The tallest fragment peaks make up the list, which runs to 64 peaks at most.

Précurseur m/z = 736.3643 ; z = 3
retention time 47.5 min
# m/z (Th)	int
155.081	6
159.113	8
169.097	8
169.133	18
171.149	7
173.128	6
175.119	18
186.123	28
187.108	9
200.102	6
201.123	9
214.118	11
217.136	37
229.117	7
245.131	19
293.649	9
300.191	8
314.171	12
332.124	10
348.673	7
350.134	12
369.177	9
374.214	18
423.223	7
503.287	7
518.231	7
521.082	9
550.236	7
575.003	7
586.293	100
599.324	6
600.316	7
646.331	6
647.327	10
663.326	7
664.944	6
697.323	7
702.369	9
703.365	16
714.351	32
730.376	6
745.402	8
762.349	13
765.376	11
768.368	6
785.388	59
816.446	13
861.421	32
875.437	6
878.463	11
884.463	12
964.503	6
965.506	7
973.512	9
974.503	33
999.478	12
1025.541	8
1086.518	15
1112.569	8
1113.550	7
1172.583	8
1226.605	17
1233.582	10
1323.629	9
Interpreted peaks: 175.12 -> y1, 200.10 -> int. AQ, 217.14 -> a2, 245.13 -> b2, 293.65 -> y5²⁺, 314.17 -> int. VDV, 332.12 -> int. FSD-H2O, 348.67 -> y6-H2O²⁺, 350.13 -> int. FSD, 374.21 -> y3, 586.29 -> y5, 647.33 -> b6, 697.32 -> y6-NH3, 714.35 -> y6, 762.35 -> b7, 768.37 -> y7-NH3, 785.39 -> y7, 861.42 -> b8, 884.46 -> y8, 974.50 -> b9, 999.48 -> y9, 1086.52 -> y10, 1233.58 -> y11, 1323.63 -> b12
Possible peptides:
- MLVGM[+15.9949]VDVIFSDVAQPDQAR (98%)
Calculated mass: 2206.0762 Da | Error: -2.3 ppm | Matched intensity: 58% | Bond coverage: 13 of 19 | Measured neutral mass: 2206.071 Da | Stretches of unproven order: M1-L2, V3-V6, P16-D17, Q18-A19

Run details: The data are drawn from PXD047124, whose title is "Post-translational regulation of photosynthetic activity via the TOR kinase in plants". Material from Nicotiana benthamiana was analysed. Recorded for this sample: material: leaf; treatment: AZD-8055 (TOR inhibitor); dose: 10 µM. Proteolytic enzyme: trypsin. Instrument: Q Exactive; fragmentation: HCD.